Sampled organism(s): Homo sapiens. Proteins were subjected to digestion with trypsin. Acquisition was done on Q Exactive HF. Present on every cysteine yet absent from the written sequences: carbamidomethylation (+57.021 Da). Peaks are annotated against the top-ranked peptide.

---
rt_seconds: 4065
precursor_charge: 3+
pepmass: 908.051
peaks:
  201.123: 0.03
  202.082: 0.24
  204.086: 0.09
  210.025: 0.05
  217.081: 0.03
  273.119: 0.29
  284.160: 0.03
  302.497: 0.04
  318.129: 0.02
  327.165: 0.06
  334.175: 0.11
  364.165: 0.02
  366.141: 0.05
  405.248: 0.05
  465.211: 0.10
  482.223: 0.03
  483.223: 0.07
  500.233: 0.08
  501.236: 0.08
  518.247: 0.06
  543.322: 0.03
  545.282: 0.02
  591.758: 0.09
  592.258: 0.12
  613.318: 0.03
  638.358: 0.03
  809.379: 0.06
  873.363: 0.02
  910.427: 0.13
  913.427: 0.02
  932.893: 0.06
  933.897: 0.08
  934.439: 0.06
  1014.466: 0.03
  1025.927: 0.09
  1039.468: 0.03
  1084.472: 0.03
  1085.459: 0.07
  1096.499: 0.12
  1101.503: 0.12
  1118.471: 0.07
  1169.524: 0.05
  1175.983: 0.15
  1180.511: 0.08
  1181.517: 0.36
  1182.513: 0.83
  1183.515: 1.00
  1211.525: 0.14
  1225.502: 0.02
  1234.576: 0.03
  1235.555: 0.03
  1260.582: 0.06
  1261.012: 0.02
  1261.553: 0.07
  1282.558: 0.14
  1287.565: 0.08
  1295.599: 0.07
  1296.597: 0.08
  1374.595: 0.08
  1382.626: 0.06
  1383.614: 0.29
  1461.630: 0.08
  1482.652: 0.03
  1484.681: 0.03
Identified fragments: 202.082 -> b2+; 273.119 -> b3+; 284.160 -> y4++; 638.358 -> y5+; 913.427 -> y7+; 932.893 -> y15++; 1014.466 -> y8+; 1025.927 -> y16++; 1084.472 -> y9-NH3+; 1101.503 -> y9+; 1118.471 -> y18++; 1175.983 -> y19++; 1225.502 -> y20++; 1261.012 -> y21++; 1287.565 -> y10+; 1374.595 -> y11+; 1461.630 -> y12+
Assignment: SNAVDGQWGCWSSWSTCDATYKR, probability 99%
Theoretical neutral mass: 2721.1336 Da; Explained intensity: 22%; Bond coverage: 14 of 22; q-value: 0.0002; Protein match: Complement component C6 (C6, P13671); Residues: 561-583; Species: Homo sapiens; Measured neutral mass: 2721.131 Da; Residues the ladder does not order: S1-N2, G6-Q7, G9-W11, C17-D18, T20-R23
Likely interfering peptide: LGYVTADGETSGSITCGK, 2+, precursor 908.42. Ions: 334.175 -> b3+; 364.165 -> y3+; 465.211 -> y4+; 809.379 -> y8+; 910.427 -> y9+; 1039.468 -> y10+; 1211.525 -> y12+; 1282.558 -> y13+